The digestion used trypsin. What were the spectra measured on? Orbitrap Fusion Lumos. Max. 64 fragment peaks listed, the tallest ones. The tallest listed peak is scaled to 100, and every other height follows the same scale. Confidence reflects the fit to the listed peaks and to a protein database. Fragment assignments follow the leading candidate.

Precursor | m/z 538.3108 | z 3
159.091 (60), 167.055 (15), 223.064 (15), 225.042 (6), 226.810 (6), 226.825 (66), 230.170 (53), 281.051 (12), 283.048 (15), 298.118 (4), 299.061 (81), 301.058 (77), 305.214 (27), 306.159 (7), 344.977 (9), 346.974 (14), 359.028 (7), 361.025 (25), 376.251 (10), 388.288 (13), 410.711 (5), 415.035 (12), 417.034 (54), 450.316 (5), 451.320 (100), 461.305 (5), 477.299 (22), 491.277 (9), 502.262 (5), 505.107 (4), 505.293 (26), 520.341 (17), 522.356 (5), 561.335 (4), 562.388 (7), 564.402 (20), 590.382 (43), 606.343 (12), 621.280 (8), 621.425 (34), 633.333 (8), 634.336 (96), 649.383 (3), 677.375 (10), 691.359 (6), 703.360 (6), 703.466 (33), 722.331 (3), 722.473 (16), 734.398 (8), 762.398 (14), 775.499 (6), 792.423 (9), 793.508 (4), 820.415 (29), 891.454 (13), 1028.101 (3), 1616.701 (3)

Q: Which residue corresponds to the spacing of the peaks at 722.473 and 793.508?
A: Difference 71.035, in line with alanine (A) (residue mass 71.037).

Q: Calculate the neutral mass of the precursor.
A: It comes to 1611.911 Da, via (m/z − 1.00728) × 3.

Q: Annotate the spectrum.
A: y(1) 451.32 | y(2) 564.40 | y(3) 621.43 | y(4) 722.47 | y(5) 793.51 | b(1) 376.25 | b(2) 505.29 | b(3) 634.34 | b(4) 820.42 | b(5) 891.45 | y(5)-H2O 775.50 | a(2) 477.30 | a(3) 606.34 | a(4) 792.42 | imm W 159.09 | intact tag 305.21

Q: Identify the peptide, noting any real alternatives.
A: [TMTpro]-AEQ[Deamidated]WATGLK[TMTpro] (0.99)

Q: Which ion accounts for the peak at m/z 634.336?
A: Assignment for m/z 634.336: b(3), i.e. the first 3 residues (AEQ), charge 1+.

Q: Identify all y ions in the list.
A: y1, y2, y3, y4 and y5.